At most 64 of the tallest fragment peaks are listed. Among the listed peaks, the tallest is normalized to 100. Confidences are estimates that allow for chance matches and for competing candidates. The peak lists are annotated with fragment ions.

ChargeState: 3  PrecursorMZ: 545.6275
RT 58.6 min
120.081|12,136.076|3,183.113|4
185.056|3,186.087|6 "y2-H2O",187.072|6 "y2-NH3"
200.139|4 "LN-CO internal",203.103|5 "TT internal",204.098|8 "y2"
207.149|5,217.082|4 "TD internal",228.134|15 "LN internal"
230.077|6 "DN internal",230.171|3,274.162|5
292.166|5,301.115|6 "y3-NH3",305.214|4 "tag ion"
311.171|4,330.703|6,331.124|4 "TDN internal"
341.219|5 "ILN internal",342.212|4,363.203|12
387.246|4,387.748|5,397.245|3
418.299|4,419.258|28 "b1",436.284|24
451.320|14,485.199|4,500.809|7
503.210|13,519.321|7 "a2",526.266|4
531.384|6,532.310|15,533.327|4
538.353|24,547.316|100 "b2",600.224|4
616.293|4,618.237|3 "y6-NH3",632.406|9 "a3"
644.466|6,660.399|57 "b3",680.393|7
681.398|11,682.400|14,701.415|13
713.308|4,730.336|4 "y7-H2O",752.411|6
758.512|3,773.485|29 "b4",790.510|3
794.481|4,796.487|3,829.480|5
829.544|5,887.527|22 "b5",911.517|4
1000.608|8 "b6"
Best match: [TMTpro]-NQILNLTTDNAN (high)
Modifications: a TMTpro tag on the N-terminus; Monoisotopic mass: 1633.8596 Da; Mass error: +0.7 ppm; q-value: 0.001; From protein: Keratin, type I cytoskeletal 10 (KRT10, P13645); Position in protein: 208-219; Protein's organism: Homo sapiens; Precursor neutral mass: 1633.861 Da; Residues the ladder does not order: T7-N10, A11-N12

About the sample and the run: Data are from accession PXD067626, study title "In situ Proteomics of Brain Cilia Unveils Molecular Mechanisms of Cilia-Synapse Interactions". The sample was sourced from Mus musculus. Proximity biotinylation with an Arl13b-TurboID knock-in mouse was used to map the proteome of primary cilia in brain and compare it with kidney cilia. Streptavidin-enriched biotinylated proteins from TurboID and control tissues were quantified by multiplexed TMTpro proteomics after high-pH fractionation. Recorded for this sample: extract: streptavidin-enriched biotinylated proteins; fraction: fraction 5. Protease: trypsin. Ion dissociation was performed by HCD.